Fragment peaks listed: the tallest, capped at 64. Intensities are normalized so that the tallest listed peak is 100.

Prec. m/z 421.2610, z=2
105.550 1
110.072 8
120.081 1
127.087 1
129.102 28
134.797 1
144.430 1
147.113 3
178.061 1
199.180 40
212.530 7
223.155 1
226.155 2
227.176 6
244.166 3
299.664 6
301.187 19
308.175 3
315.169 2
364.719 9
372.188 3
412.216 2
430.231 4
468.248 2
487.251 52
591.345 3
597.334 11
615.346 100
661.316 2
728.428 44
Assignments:
y1-H2O	129.102
y1	147.113
a2	199.180
y2-H2O	226.155
b2	227.176
y2	244.166
y6-NH3(2+)	299.664
y3	301.187
y6(2+)	308.175
internal KGE	315.169
y7(2+)	364.719
internal KGEG	372.188
y4-H2O	412.216
y4	430.231
y5	487.251
y6-H2O	597.334
y6	615.346
y7	728.428
Sequence: LLKGEGPK
Estimated confidence: 99%
Other contenders: none close
Formula: C38H68N10O11 | Share of listed intensity explained: 92% | Backbone bonds with an ion: 7 of 7 | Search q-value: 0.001 | Stretches of unproven order: none

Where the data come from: Digestion: trypsin. MS instrument: Q Exactive HF.